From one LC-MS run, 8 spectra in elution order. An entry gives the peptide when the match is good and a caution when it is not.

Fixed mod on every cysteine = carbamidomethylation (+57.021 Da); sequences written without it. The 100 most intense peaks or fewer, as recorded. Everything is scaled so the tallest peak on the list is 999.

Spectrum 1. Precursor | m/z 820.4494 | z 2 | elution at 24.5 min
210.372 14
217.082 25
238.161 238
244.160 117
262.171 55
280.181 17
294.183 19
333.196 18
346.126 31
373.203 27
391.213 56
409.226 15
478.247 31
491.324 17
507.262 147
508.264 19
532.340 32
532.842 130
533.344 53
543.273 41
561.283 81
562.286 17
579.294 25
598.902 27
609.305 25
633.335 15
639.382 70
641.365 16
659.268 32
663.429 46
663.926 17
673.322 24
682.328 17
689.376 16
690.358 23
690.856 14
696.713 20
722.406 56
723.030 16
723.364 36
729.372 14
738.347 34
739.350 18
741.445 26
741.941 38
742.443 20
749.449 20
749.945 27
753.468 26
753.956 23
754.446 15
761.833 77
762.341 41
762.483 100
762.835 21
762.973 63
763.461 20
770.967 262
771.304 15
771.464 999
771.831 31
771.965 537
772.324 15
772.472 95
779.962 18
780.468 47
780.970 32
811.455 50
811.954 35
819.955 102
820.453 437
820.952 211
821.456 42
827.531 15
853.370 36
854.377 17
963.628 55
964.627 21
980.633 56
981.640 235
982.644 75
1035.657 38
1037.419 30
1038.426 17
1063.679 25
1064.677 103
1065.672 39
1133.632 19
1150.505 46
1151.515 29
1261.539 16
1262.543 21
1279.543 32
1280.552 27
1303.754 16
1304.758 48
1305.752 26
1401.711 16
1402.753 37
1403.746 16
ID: SEEK[Label:2H(4)]T[Phospho]PIK[Label:2H(4)]K[Label:2H(4)]PGDGR[Label:13C(6)]
Assignment confidence: 99%
Chemical formula: C59[13C]6H101[2H]12N20O26P
Precursor mass error: +0.9 ppm
Share of listed intensity explained: 69%
Bonds covered: 7 of 13
Ions assigned:
b_2+: 217.082
y_2+: 238.161
int. EK[Label:2H(4)]-H2O: 244.160
int. EK[Label:2H(4)]: 262.171
b_3+: 346.126
int. EEK[Label:2H(4)]-H2O: 373.203
int. EEK[Label:2H(4)]: 391.213
b_4+: 478.247
y_9++: 491.324
y_5+: 507.262
y_5+ isotope: 508.264
y_10-H3PO4++: 532.842
y_10-H3PO4++ isotope: 533.344
b_5-H3PO4+: 561.283
b_5-H3PO4+ isotope: 562.286
y_11-H3PO4++: 598.902
y_6+: 639.382
b_5+: 659.268
y_12-H3PO4++: 663.429
y_12-H3PO4++ isotope: 663.926
precursor-H3PO4++: 771.464
precursor-H3PO4++ isotope: 771.965
precursor-H3PO4++ 2nd isotope: 772.472
precursor-H2O++: 811.455
precursor-H2O++ isotope: 811.954
precursor++: 820.453
precursor++ isotope: 820.952
precursor++ 2nd isotope: 821.456
y_9-H2O+: 963.628
y_9-H2O+ isotope: 964.627
y_9+: 981.640
y_9+ isotope: 982.644
b_9-H3PO4+: 1035.657
y_10-H3PO4+: 1064.677
y_10-H3PO4+ isotope: 1065.672
b_9+: 1133.632
b_12-H3PO4+: 1304.758
b_12-H3PO4+ isotope: 1305.752
b_12+: 1402.753
b_12+ isotope: 1403.746

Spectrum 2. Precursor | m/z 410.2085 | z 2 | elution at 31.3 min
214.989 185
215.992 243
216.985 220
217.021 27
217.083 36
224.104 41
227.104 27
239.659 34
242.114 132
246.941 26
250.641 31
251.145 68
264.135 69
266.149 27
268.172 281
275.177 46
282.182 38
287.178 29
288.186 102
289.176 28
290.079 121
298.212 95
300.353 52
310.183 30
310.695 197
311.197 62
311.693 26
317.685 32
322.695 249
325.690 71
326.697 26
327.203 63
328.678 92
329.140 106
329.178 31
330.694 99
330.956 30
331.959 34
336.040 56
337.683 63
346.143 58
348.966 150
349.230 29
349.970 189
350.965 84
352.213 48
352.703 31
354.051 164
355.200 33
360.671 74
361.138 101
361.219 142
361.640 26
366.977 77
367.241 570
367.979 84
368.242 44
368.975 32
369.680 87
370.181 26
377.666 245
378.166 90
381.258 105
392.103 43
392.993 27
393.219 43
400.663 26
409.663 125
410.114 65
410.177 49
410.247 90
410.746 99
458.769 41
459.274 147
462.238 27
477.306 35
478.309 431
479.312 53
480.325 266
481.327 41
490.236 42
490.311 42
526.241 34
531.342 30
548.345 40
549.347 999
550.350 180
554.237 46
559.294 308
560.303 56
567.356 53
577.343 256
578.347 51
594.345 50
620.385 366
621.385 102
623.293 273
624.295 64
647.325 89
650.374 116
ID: TAS[Phospho]LVSR[Label:13C(6)]
Assignment confidence: 99%
Chemical formula: C24[13C]6H57N10O14P
Precursor mass error: +3.6 ppm
Share of listed intensity explained: 35%
Bonds covered: 4 of 6
Ions assigned:
b_3-H3PO4+: 242.114
y_2-NH3+: 251.145
y_2+: 268.172
y_5-H3PO4++: 275.177
y_6-H3PO4++: 310.695
y_6-H3PO4++ isotope: 311.197
y_3-H2O+: 349.230
b_4-H3PO4+: 355.200
precursor-H3PO4++: 361.219
y_3+: 367.241
y_3+ isotope: 368.242
y_4+: 480.325
y_4+ isotope: 481.327
y_5-H3PO4+: 549.347
y_5-H3PO4+ isotope: 550.350
y_6-H3PO4+: 620.385
y_6-H3PO4+ isotope: 621.385
y_5+: 647.325

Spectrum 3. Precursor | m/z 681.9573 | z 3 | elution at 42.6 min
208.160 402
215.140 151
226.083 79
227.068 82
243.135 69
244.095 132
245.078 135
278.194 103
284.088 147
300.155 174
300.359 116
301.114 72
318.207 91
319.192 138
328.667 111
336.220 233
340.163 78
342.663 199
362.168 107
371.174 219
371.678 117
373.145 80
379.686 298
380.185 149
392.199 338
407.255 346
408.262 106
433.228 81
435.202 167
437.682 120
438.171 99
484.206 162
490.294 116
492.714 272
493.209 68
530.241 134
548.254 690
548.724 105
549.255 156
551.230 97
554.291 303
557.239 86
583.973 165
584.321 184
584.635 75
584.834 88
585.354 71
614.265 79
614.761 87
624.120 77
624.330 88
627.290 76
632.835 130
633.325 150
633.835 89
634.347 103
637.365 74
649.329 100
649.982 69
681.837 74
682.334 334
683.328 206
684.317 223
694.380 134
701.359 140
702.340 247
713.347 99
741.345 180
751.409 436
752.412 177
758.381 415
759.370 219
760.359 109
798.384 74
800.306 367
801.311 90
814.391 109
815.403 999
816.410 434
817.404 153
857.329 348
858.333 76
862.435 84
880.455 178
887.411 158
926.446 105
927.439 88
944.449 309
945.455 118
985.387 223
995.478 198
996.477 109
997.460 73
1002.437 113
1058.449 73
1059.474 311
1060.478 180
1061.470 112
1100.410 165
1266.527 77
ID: DGGR[Label:13C(6)]SS[Phospho]PGGQDEGGFM[Oxidation]AQGK[Label:2H(4)]
Assignment confidence: 95%
Chemical formula: C71[13C]6H117[2H]4N26O35PS
Precursor mass error: +5.0 ppm
Share of listed intensity explained: 56%
Bonds covered: 12 of 19
Ions assigned:
y_2+: 208.160
int. DE-H2O: 227.068
int. QD: 244.095
int. DE: 245.078
int. GQD: 301.114
y_3-H2O+: 318.207
y_3-NH3+: 319.192
y_3+: 336.220
int. PGGQ: 340.163
b_4+: 392.199
y_4+: 407.255
y_4+ isotope: 408.262
y_5-CH4SO+: 490.294
y_10++: 530.241
b_6-H3PO4+: 548.254
b_6-H3PO4+ isotope: 549.255
y_5+: 554.291
y_12-NH3++: 614.265
y_12-NH3++ isotope: 614.761
y_6-CH4SO+: 637.365
y_7-CH4SO+: 694.380
y_6+: 701.359
y_8-CH4SO+: 751.409
y_8-CH4SO+ isotope: 752.412
y_7+: 758.381
y_8-NH3+: 798.384
b_8+: 800.306
b_8+ isotope: 801.311
y_8+: 815.403
y_8+ isotope: 816.410
b_9+: 857.329
b_9+ isotope: 858.333
b_10-H3PO4+: 887.411
y_9-H2O+: 926.446
y_9+: 944.449
y_9+ isotope: 945.455
b_10+: 985.387
y_10-CH4SO+: 995.478
y_10-CH4SO+ isotope: 996.477
b_11-H3PO4+: 1002.437
y_10+: 1059.474
y_10+ isotope: 1060.478
b_11+: 1100.410

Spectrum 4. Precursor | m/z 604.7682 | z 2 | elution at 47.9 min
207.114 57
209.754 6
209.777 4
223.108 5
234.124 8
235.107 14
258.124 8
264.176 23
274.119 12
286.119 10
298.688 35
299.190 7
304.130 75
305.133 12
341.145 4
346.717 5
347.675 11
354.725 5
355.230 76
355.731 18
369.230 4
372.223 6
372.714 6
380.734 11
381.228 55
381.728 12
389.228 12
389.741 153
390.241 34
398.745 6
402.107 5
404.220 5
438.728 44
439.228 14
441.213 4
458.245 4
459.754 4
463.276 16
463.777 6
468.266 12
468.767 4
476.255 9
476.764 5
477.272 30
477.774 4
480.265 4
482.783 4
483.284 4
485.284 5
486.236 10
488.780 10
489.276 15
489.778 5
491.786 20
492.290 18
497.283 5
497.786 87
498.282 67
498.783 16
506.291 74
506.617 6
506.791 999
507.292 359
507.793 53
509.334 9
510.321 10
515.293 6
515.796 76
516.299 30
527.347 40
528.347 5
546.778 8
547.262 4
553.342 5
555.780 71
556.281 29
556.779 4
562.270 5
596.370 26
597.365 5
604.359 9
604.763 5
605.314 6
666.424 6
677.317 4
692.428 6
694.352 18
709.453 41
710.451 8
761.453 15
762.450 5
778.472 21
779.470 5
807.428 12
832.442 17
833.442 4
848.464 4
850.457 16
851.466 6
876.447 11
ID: SFS[Phospho]IS[Phospho]PSR[Label:13C(6)]R[Label:13C(6)]
Assignment confidence: 98%
Chemical formula: C32[13C]12H75N15O20P2
Precursor mass error: +2.3 ppm
Share of listed intensity explained: 22%
Bonds covered: 4 of 8
Ions assigned:
a_2+: 207.114
b_2+: 235.107
y_4++: 264.176
y_5-H3PO4++: 298.688
y_5-H3PO4++ isotope: 299.190
b_3-H3PO4+: 304.130
b_3-H3PO4+ isotope: 305.133
y_5++: 347.675
y_6-H3PO4++: 355.230
y_6-H3PO4++ isotope: 355.731
b_3+: 402.107
y_6++: 404.220
y_7-H3PO4++: 438.728
y_7-H3PO4++ isotope: 439.228
y_4-H2O+: 509.334
y_4-NH3+: 510.321
y_4+: 527.347
y_4+ isotope: 528.347
precursor-H3PO4++: 555.780
precursor-H3PO4++ isotope: 556.281
precursor-H3PO4++ 2nd isotope: 556.779
y_5-H3PO4+: 596.370
precursor++: 604.763
y_5-NH3+: 677.317
y_5+: 694.352
y_6-H3PO4+: 709.453
y_6-H3PO4+ isotope: 710.451
y_6+: 807.428
y_7-H3PO4+: 876.447

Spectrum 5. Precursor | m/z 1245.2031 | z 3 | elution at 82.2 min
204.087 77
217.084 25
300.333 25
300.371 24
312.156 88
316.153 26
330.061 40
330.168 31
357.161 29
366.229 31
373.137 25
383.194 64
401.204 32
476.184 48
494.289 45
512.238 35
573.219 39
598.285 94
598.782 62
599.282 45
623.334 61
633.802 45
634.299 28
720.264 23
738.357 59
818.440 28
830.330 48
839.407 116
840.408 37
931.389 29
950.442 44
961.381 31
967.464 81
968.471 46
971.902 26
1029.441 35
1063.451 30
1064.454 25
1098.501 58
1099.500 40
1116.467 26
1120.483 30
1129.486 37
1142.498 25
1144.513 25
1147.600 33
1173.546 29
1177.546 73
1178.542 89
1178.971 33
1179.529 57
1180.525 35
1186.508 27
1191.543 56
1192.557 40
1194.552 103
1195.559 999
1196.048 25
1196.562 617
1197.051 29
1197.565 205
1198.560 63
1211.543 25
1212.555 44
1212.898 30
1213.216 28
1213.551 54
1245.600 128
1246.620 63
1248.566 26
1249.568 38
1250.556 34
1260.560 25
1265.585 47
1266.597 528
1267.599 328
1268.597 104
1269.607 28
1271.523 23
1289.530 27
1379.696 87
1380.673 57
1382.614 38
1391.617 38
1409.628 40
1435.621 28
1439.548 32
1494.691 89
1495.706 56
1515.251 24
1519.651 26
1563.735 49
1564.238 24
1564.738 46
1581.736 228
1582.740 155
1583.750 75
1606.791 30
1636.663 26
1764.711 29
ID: ESIAESK[Label:2H(4)]S[Phospho]PEM[Oxidation]SMQEDCISDIAPMQTDEQTNK[Label:2H(4)]
Assignment confidence: 95%
Chemical formula: C145H230[2H]8N39O65PS4
Precursor mass error: +6.3 ppm
Share of listed intensity explained: 76%
Bonds covered: 19 of 31
Ions assigned:
b_2+: 217.084
b_3-H2O+: 312.156
int. ISD: 316.153
b_3+: 330.168
int. PMQ: 357.161
y_3+: 366.229
int. QED: 373.137
b_4-H2O+: 383.194
b_4+: 401.204
int. SMQE: 476.184
y_4+: 494.289
b_5-H2O+: 512.238
y_10++: 598.285
y_10++ isotope: 598.782
y_10++ 2nd isotope: 599.282
y_5+: 623.334
y_11++: 633.802
y_11++ isotope: 634.299
y_6+: 738.357
y_7+: 839.407
y_7+ isotope: 840.408
y_8-NH3+: 950.442
y_8+: 967.464
y_8+ isotope: 968.471
y_9+: 1098.501
y_9+ isotope: 1099.500
b_10+: 1142.498
y_10-H2O+: 1177.546
y_10-NH3+: 1178.542
y_20++: 1179.529
b_11-H3PO4+: 1191.543
y_10+: 1195.559
y_10+ isotope: 1196.562
y_10+ 2nd isotope: 1197.565
y_10+ 3rd isotope: 1198.560
precursor-H3PO4+++: 1212.555
precursor-H3PO4+++ isotope: 1212.898
y_11-NH3+: 1249.568
y_11+: 1266.597
y_11+ isotope: 1267.599
y_11+ 2nd isotope: 1268.597
y_11+ 3rd isotope: 1269.607
b_11-H2O+: 1271.523
b_11+: 1289.530
y_12+: 1379.696
b_13-H3PO4+: 1409.628
y_13+: 1494.691
y_13+ isotope: 1495.706
y_14-H2O+: 1563.735
y_14-H2O+ isotope: 1564.738
y_14+: 1581.736
y_14+ isotope: 1582.740
y_14+ 2nd isotope: 1583.750
b_15+: 1764.711

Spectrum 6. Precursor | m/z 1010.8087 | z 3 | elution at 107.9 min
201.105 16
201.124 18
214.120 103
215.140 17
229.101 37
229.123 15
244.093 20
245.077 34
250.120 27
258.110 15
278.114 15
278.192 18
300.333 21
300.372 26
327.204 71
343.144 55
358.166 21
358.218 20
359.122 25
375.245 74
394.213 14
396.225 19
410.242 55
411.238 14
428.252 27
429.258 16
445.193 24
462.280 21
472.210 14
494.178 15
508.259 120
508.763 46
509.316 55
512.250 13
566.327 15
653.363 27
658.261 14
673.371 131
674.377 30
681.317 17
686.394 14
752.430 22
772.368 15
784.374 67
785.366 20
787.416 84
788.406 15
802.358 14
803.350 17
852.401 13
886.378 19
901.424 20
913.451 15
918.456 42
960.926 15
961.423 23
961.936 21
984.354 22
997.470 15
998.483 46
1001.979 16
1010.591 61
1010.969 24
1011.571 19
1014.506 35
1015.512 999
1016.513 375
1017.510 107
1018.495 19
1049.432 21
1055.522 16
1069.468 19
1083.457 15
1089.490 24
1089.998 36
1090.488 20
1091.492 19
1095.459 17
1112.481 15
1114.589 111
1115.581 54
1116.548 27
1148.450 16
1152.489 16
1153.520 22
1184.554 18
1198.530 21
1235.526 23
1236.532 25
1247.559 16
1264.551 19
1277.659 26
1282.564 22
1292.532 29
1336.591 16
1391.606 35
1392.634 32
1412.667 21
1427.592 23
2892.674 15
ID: NVLTVGS[Phospho]VSSEELDENYVPMNPNSPPR[Label:13C(6)]
Assignment confidence: 40%
Also possible: NVLTVGSVS[Phospho]SEELDENYVPMNPNSPPR[Label:13C(6)] [30%]; NVLTVGSVSS[Phospho]EELDENYVPMNPNSPPR[Label:13C(6)] [15%]
The doubt is over which residue is modified.
Ions assigned (first sequence):
int. PM-CO: 201.105
int. TV: 201.124
b_2+: 214.120
int. LT: 215.140
int. PM: 229.101
int. EN: 244.093
int. DE: 245.077
int. NY-CO: 250.120
int. NY: 278.114
y_2+: 278.192
b_3+: 327.204
int. PMN: 343.144
y_3-NH3+: 358.218
int. DEN: 359.122
y_3+: 375.245
y_7++: 394.213
b_4-H2O+: 410.242
b_4+: 428.252
b_4+ isotope: 429.258
y_4+: 462.280
y_9++: 508.259
y_9++ isotope: 508.763
b_5-H2O+: 509.316
b_6-H2O+: 566.327
b_7-H3PO4+: 653.363
y_6+: 673.371
y_6+ isotope: 674.377
b_8-H3PO4+: 752.430
y_7+: 787.416
y_8-NH3+: 901.424
y_8+: 918.456
y_9-NH3+: 998.483
y_9+: 1015.512
y_9+ isotope: 1016.513
y_9+ 2nd isotope: 1017.510
y_10+: 1114.589
b_11+: 1153.520
b_12-H2O+: 1264.551
y_11+: 1277.659
b_12+: 1282.564

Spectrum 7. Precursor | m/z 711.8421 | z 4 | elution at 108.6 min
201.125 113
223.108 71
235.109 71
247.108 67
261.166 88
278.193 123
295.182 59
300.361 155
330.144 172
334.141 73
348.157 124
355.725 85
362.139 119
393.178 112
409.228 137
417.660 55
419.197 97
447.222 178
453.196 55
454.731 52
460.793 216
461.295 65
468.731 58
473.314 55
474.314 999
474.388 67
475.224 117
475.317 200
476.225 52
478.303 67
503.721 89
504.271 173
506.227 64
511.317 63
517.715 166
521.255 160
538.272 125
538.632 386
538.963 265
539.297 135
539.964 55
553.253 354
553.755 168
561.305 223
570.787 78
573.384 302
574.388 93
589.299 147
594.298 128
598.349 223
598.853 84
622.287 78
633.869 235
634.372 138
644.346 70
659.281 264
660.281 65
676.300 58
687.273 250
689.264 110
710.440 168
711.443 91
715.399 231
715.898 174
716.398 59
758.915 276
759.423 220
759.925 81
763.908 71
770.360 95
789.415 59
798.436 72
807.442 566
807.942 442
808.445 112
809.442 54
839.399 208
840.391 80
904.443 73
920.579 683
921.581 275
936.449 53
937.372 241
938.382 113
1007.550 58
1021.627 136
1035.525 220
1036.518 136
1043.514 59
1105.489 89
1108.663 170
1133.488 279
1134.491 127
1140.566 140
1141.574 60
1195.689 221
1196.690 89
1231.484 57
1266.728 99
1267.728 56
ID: ISYT[Phospho]PPES[Phospho]PVPSYASSTPLHVPVPR[Label:13C(6)]
Assignment confidence: 90%
Also possible: IS[Phospho]YTPPES[Phospho]PVPSYASSTPLHVPVPR[Label:13C(6)] [5%]
The doubt is over which residue is modified.
Chemical formula: C117[13C]6H190N30O43P2
Precursor mass error: +4.0 ppm
Share of listed intensity explained: 62%
Bonds covered: 13 of 24
Ions assigned (first sequence):
b_2+: 201.125
int. YA: 235.109
y_2-NH3+: 261.166
y_2+: 278.193
int. PSY-H2O: 330.144
int. PSY: 348.157
y_6++: 355.725
b_4-H3PO4+: 447.222
y_8++: 460.793
y_8++ isotope: 461.295
y_4+: 474.314
y_4+ isotope: 475.317
int. PSYAS: 506.227
y_9++: 511.317
y_15+++: 538.632
y_15+++ isotope: 538.963
y_15+++ 2nd isotope: 539.297
y_5+: 573.384
y_5+ isotope: 574.388
y_11++: 598.349
y_11++ isotope: 598.853
y_12++: 633.869
y_12++ isotope: 634.372
int. PPES[Phospho]PV: 687.273
y_13++: 715.399
y_13++ isotope: 715.898
y_13++ 2nd isotope: 716.398
y_14++: 758.915
y_14++ isotope: 759.423
y_14++ 2nd isotope: 759.925
y_15-H2O++: 798.436
y_15++: 807.442
y_15++ isotope: 807.942
y_15++ 2nd isotope: 808.445
y_8+: 920.579
y_8+ isotope: 921.581
b_8-H3PO4+: 937.372
b_8-H3PO4+ isotope: 938.382
y_9+: 1021.627
y_10+: 1108.663
b_10-H3PO4+: 1133.488
b_10-H3PO4+ isotope: 1134.491
y_11+: 1195.689
y_11+ isotope: 1196.690
y_12+: 1266.728
y_12+ isotope: 1267.728

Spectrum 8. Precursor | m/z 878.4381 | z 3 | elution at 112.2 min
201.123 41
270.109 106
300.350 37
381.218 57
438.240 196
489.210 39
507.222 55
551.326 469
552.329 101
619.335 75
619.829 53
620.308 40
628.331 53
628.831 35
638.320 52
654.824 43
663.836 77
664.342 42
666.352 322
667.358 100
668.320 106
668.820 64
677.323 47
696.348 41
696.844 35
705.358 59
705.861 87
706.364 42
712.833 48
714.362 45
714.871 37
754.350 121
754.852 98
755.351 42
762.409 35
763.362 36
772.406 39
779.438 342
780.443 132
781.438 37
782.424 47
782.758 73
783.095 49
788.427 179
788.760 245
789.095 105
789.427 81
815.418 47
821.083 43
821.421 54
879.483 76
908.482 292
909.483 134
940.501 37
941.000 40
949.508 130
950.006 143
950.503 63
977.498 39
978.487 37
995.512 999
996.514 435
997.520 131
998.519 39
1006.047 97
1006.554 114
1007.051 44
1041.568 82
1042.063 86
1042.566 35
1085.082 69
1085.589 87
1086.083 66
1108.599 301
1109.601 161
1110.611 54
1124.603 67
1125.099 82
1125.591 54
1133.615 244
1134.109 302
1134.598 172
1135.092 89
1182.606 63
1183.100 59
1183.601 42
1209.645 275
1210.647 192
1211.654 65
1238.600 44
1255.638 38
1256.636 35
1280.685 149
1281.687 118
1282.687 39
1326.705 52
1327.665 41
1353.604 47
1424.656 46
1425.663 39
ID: DGPPSALGS[Phospho]R[Label:13C(6)]ESLATLSELDLGAER[Label:13C(6)]
Assignment confidence: 99%
Chemical formula: C94[13C]12H178N31O44P
Precursor mass error: +5.3 ppm
Share of listed intensity explained: 79%
Bonds covered: 13 of 24
Ions assigned:
int. SL: 201.123
b_3+: 270.109
y_3+: 381.218
y_4+: 438.240
b_6-H2O+: 507.222
y_5+: 551.326
y_5+ isotope: 552.329
b_7-H2O+: 620.308
b_13-H3PO4++: 628.331
b_13-H3PO4++ isotope: 628.831
b_7+: 638.320
b_14-H3PO4++: 663.836
b_14-H3PO4++ isotope: 664.342
y_6+: 666.352
y_6+ isotope: 667.358
b_13-H2O++: 668.320
b_13-H2O++ isotope: 668.820
b_13++: 677.323
b_14++: 712.833
b_15-H3PO4++: 714.362
b_15-H3PO4++ isotope: 714.871
b_15-H2O++: 754.350
b_15-H2O++ isotope: 754.852
b_15-H2O++ 2nd isotope: 755.351
y_7-NH3+: 762.409
b_15++: 763.362
y_7+: 779.438
y_7+ isotope: 780.443
y_23+++: 821.083
y_23+++ isotope: 821.421
y_8+: 908.482
y_8+ isotope: 909.483
y_18-H3PO4++: 949.508
y_18-H3PO4++ isotope: 950.006
y_18-H3PO4++ 2nd isotope: 950.503
y_9-H2O+: 977.498
y_9-NH3+: 978.487
y_9+: 995.512
y_9+ isotope: 996.514
y_9+ 2nd isotope: 997.520
y_9+ 3rd isotope: 998.519
y_19-H3PO4++: 1006.047
y_19-H3PO4++ isotope: 1006.554
y_19-H3PO4++ 2nd isotope: 1007.051
y_20-H3PO4++: 1041.568
y_20-H3PO4++ isotope: 1042.063
y_20-H3PO4++ 2nd isotope: 1042.566
y_21-H3PO4++: 1085.082
y_21-H3PO4++ isotope: 1085.589
y_21-H3PO4++ 2nd isotope: 1086.083
y_10+: 1108.599
y_10+ isotope: 1109.601
y_10+ 2nd isotope: 1110.611
y_22-H3PO4++: 1133.615
y_22-H3PO4++ isotope: 1134.109
y_22++: 1182.606
y_22++ isotope: 1183.100
y_22++ 2nd isotope: 1183.601
y_11+: 1209.645
y_11+ isotope: 1210.647
y_11+ 2nd isotope: 1211.654
b_13-H3PO4+: 1255.638
b_13-H3PO4+ isotope: 1256.636
y_12+: 1280.685
y_12+ isotope: 1281.687
y_12+ 2nd isotope: 1282.687
b_13+: 1353.604
b_14+: 1424.656
b_14+ isotope: 1425.663

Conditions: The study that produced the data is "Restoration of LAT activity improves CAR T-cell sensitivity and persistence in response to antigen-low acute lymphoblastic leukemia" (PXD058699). The sample was obtained from Homo sapiens. The study asks why CD22BBz CAR T-cells respond poorly to antigen-low leukemia, using SILAC phosphoproteomics. CD22BBz CAR Jurkat cells were co-incubated for 15 minutes with NALM6 cells expressing wild-type or low CD22. Heavy and light CAR-Jurkat cells were mixed per replicate, with label-flip in two of four replicates. The sample: strain: Jurkat (CD22BBz CAR clone) co-incubated with NALM6; material: cells; time: 15 min co-incubation; extract: phosphopeptides (TiO2 and Fe-NTA enrichment); fraction: high pH fraction 11. The peptides result from digestion with trypsin. Note that the data were acquired on Q Exactive HF-X with HCD fragmentation.